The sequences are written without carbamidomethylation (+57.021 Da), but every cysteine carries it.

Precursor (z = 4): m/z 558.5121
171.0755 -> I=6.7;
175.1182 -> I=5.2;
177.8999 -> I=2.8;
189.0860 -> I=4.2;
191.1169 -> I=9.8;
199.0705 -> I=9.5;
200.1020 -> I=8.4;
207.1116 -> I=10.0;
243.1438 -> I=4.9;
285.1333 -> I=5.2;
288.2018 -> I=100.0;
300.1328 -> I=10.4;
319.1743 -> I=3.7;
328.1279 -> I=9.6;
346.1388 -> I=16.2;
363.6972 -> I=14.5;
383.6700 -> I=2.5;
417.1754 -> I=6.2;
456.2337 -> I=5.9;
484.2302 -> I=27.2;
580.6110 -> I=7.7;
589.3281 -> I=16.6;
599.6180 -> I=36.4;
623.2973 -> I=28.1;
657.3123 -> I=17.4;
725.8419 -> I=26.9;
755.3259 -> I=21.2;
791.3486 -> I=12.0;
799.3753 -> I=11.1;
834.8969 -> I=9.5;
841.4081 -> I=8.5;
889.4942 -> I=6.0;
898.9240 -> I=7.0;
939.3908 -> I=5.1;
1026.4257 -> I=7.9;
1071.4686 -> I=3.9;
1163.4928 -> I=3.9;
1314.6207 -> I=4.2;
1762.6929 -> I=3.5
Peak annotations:
175.1182 → y1
288.2018 → y2
589.3281 → y5
363.6972 → y6++
841.4081 → y7
657.3123 → y11++
725.8419 → y12++
484.2302 → y12+++
799.3753 → y13++
834.8969 → y14++
580.6110 → y15+++
898.9240 → y16++
599.6180 → y16+++
623.2973 → y17+++
199.0705 → b2-H2O
346.1388 → b3-H2O
417.1754 → b4-H2O
189.0860 → a2
200.1020 → int AQ
285.1333 → int FH
Assignment: ESFAGAAFHSAQWDHSVDLR (prob. 99%)
Modifications: none
Mass error: +0.1 ppm
Bond coverage: 12 of 19
Neutral mass: 2230.019 Da
Order taken from the database: E1-F3, S10-W13, S16-D18

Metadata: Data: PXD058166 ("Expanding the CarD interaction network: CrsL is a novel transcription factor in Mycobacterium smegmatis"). Species of origin: Mycolicibacterium smegmatis. The sample: material: cells; genotype: ApeB-FLAG; treatment: anhydrotetracycline induction; dose: 10 ng/mL anhydrotetracycline; time: exponential phase (6 h); medium: Middlebrook 7H9 with 0.2% glycerol and 0.05% Tween 80; extract: anti-FLAG immunoprecipitation eluate. Proteins were subjected to digestion with trypsin. Instrument: Orbitrap Fusion Lumos (fragmentation by HCD).